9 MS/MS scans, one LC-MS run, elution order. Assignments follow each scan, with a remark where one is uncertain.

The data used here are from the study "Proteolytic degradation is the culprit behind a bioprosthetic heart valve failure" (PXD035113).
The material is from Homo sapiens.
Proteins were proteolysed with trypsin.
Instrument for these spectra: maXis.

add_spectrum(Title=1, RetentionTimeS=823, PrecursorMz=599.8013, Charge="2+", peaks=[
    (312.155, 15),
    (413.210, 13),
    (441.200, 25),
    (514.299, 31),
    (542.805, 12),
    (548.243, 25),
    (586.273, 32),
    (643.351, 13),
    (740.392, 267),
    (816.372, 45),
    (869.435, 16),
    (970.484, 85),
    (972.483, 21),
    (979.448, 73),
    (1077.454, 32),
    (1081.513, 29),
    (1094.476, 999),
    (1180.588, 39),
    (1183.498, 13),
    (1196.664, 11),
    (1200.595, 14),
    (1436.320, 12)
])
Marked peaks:
| m/z | ion |
|---|---|
| 312.155 | b3-H2O |
| 441.200 | b4-H2O |
| 514.299 | y4 |
| 740.392 | y6 |
| 869.435 | y7 |
| 970.484 | y8 |
| 1081.513 | y9-H2O |
Suggested sequence: VETEPEPELR [99%]

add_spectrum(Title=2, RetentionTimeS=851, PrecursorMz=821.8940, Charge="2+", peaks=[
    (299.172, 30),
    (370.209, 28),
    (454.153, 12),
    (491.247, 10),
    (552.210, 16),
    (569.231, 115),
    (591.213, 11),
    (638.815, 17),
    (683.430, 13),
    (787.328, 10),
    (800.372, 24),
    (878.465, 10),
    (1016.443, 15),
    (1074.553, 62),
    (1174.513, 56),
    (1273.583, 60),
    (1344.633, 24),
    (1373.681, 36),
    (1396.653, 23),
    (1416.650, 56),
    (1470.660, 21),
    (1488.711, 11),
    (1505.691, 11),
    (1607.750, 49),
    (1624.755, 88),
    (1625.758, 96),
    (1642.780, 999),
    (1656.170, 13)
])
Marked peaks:
| m/z | ion |
|---|---|
| 299.172 | b3 |
| 370.209 | b4 |
| 591.213 | y5 |
| 787.328 | y7 |
| 1016.443 | y10 |
| 1174.513 | y12 |
| 1273.583 | y13 |
| 1373.681 | b15 |
| 1642.780 | p |
Suggested sequence: VQAAVGTSAAPVPSDNH with a sodium ion in place of a proton (+21.982 Da) (unlocalised) [40%]

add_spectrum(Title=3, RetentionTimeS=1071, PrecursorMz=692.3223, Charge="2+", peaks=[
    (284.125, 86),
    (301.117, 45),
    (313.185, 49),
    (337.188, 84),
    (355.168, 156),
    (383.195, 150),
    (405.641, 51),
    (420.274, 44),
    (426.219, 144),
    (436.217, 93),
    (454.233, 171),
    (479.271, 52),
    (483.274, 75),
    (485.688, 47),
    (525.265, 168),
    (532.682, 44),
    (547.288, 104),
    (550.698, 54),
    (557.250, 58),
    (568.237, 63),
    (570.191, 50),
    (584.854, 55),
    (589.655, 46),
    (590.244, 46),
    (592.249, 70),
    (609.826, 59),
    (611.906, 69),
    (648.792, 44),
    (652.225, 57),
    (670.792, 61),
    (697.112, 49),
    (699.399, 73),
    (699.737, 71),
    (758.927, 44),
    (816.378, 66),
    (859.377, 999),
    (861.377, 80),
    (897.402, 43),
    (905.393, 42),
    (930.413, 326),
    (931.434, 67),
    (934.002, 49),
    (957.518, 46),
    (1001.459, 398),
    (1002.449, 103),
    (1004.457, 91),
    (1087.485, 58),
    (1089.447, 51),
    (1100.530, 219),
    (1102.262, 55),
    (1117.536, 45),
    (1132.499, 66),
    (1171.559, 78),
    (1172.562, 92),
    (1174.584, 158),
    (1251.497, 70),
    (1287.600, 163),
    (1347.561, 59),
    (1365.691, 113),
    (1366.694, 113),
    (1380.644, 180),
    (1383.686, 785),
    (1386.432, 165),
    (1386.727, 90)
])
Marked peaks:
| m/z | ion |
|---|---|
| 284.125 | b3 |
| 383.195 | b4 |
| 436.217 | b5-H2O |
| 454.233 | b5 |
| 525.265 | b6 |
| 859.377 | y6 |
| 930.413 | y7 |
| 1001.459 | y8 |
| 1100.530 | y9 |
| 1171.559 | y10 |
| 1172.562 | y10 M+1 |
Suggested sequence: PDAVAAPYC[+57.0215]YTR [90%]

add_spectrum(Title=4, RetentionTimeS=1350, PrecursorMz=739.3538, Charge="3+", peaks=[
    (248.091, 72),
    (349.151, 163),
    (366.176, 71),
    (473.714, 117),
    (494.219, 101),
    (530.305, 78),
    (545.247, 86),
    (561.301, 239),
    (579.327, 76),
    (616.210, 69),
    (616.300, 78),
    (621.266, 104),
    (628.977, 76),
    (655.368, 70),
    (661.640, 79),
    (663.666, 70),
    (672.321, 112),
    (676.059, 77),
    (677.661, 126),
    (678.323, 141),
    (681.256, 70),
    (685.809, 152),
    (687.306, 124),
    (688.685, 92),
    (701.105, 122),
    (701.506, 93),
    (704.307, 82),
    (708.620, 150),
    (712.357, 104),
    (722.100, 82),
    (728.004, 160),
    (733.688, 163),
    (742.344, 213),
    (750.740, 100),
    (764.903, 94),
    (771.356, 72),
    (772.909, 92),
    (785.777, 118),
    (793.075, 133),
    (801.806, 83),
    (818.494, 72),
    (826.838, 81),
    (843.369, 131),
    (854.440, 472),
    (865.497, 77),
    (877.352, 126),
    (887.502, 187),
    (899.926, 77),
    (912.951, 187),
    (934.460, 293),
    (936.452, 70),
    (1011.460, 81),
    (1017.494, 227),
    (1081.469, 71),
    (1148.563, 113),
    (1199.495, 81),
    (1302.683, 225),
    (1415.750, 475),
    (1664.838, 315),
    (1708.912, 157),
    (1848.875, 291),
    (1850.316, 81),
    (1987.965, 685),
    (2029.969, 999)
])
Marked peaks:
| m/z | ion |
|---|---|
| 349.151 | b3 |
| 561.301 | y5 |
| 616.210 | int YC[+57.0215]YE |
| 677.661 | y16 3+ |
| 733.688 | p-NH3 3+ |
| 772.909 | y13 2+ |
| 854.440 | y14 2+ |
| 887.502 | y8 |
| 934.460 | y15 2+ |
| 1302.683 | y11 |
| 1415.750 | y12 |
Suggested sequence: GQYC[+57.0215]YELDEK[+43.0058]AVRPGYPK [40%]

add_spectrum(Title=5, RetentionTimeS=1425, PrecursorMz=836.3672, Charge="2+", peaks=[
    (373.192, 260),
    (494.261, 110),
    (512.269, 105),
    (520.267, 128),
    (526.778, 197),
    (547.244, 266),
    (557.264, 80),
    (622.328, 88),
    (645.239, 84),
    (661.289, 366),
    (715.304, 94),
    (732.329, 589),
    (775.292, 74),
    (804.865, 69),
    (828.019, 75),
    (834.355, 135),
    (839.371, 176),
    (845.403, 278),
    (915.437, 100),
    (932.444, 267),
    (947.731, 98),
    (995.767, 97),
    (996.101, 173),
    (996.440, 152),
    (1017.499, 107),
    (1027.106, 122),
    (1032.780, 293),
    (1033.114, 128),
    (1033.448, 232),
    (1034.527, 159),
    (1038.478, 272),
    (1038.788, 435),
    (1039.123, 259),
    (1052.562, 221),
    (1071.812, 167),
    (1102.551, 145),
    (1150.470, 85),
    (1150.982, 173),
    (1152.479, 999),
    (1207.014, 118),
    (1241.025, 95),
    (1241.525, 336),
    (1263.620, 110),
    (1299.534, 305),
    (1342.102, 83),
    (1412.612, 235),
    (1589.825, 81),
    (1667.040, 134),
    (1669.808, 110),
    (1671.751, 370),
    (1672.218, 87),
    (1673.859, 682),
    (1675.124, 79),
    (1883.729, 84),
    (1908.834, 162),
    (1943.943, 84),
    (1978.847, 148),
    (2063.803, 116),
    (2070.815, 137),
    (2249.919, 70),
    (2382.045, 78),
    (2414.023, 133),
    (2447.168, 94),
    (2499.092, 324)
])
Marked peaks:
| m/z | ion |
|---|---|
| 373.192 | b3 |
| 520.267 | b4 |
| 1152.479 | y11 |
| 1299.534 | y12 |
| 1412.612 | y13 |
Suggested sequence: C[+57.0215]VLFPYGGC[+57.0215]QGN[+0.9840]GNK [35%]; C[+57.0215]VLFPYGGC[+57.0215]QGNGN[+0.9840]K [5%]
Same sequence; the site is what is uncertain.

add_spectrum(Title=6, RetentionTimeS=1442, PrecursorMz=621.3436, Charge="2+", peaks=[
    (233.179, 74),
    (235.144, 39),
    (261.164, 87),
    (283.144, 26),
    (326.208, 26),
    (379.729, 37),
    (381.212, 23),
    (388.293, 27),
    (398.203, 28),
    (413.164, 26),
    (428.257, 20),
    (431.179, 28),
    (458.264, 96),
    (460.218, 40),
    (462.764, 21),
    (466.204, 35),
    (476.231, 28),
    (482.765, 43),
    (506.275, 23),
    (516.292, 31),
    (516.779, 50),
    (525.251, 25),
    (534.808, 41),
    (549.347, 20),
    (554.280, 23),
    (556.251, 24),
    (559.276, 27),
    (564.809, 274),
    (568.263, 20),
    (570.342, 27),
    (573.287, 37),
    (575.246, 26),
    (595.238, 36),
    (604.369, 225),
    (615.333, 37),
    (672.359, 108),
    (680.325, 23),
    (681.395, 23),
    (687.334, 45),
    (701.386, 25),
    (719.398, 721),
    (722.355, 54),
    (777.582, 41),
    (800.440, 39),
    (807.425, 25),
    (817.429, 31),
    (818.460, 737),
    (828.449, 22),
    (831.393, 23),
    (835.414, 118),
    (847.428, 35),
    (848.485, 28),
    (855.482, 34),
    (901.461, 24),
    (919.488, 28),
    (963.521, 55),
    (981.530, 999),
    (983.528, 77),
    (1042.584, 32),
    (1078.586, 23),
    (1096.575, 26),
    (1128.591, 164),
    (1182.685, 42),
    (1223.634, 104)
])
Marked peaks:
| m/z | ion |
|---|---|
| 261.164 | b2 |
| 388.293 | y3 |
| 431.179 | int VDSE |
| 458.264 | int SEKL |
| 564.809 | y9 2+ |
| 604.369 | y5 |
| 701.386 | y6-H2O |
| 719.398 | y6 |
| 800.440 | y7-H2O |
| 818.460 | y7 |
| 963.521 | y8-H2O |
| 981.530 | y8 |
| 1128.591 | y9 |
Suggested sequence: LFYVDSEKLK [99%]

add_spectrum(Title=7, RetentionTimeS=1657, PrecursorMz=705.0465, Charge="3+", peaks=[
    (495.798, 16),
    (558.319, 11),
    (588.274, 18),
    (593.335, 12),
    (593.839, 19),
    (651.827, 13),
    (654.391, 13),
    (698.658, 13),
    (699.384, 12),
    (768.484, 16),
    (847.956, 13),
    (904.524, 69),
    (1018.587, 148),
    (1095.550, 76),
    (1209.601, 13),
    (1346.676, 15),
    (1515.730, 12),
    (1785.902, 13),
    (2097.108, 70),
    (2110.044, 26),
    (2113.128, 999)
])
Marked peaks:
| m/z | ion |
|---|---|
| 558.319 | b9 2+ |
| 593.839 | b10 2+ |
| 654.391 | b5 |
| 699.384 | p-NH3 3+ |
| 904.524 | b7 |
| 1018.587 | b8 |
| 1095.550 | y10 |
| 1209.601 | y11 |
| 1346.676 | y12 |
| 2113.128 | p |
Suggested sequence: [+57.0215]-VRVELLHNPAFC[+57.0215]SLATTK [30%]; VRVE[+57.0215]LLHNPAFC[+57.0215]SLATTK [5%]
Same sequence; the site is what is uncertain.

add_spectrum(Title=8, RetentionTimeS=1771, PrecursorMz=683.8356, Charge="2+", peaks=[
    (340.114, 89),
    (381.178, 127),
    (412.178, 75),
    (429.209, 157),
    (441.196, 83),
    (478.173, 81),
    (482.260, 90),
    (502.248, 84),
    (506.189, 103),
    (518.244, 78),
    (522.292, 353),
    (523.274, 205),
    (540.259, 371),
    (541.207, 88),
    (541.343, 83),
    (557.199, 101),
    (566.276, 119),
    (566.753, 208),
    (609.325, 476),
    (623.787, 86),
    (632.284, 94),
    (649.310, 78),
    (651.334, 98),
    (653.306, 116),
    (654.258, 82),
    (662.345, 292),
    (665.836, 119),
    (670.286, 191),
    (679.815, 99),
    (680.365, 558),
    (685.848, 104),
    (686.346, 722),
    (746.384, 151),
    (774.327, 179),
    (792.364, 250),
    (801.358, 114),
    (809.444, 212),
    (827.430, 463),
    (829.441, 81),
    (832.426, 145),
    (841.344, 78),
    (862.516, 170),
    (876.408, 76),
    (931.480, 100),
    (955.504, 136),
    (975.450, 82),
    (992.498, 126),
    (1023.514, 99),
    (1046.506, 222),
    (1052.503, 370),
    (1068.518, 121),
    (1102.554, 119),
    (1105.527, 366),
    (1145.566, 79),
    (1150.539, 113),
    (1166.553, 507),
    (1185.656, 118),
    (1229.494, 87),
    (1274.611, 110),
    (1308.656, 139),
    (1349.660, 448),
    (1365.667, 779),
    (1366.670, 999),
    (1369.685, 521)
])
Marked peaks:
| m/z | ion |
|---|---|
| 412.178 | b4-NH3 |
| 429.209 | b4 |
| 518.244 | y9-NH3 2+ |
| 522.292 | y4 |
| 609.325 | y5 |
| 662.345 | y6-H2O |
| 670.286 | b6-NH3 |
| 680.365 | y6 |
| 827.430 | y7 |
| 1052.503 | y9 |
| 1105.527 | b10 |
| 1166.553 | y10 |
| 1366.670 | p |
Suggested sequence: SLNNQ[-17.0265]FASFIDK [40%]; SLNN[-17.0265]QFASFIDK [30%]
Same sequence; the site is what is uncertain.

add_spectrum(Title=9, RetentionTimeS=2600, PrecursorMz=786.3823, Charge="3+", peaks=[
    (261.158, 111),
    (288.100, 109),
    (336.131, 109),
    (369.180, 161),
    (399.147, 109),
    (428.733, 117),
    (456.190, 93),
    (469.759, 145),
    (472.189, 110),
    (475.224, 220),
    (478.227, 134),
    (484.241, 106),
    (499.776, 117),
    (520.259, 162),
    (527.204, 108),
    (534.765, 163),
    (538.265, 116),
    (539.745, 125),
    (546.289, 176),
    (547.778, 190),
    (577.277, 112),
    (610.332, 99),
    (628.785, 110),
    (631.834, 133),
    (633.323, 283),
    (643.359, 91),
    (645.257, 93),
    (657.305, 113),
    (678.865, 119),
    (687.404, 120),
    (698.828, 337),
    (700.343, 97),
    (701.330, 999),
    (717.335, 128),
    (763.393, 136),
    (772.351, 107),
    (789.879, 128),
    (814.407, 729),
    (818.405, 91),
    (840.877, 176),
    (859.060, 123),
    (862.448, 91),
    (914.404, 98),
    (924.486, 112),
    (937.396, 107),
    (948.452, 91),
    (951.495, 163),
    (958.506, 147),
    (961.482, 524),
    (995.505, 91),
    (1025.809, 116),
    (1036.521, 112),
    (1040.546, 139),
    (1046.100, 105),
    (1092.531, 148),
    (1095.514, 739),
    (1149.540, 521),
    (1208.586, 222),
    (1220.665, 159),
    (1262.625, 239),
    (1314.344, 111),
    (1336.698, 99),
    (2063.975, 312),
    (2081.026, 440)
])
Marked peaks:
| m/z | ion |
|---|---|
| 520.259 | y4-H2O |
| 538.265 | y4 |
| 539.745 | b9-NH3 2+ |
| 633.323 | b11 2+ |
| 698.828 | b12 2+ |
| 701.330 | y5 |
| 772.351 | b13 2+ |
| 814.407 | y6 |
| 948.452 | b8 |
| 961.482 | y7 |
| 1092.531 | y8 |
| 1095.514 | b9 |
| 1149.540 | y9 |
| 1208.586 | b10 |
| 1262.625 | y10 |
Suggested sequence: NYAEAK[+57.0215]DVFLGMFLYEYAR [15%]; [+57.0215]-NYAEAKDVFLGMFLYEYAR [10%]; NYAEAKD[+57.0215]VFLGMFLYEYAR [10%]; NYAE[+57.0215]AKDVFLGMFLYEYAR [5%]
Same sequence; the site is what is uncertain.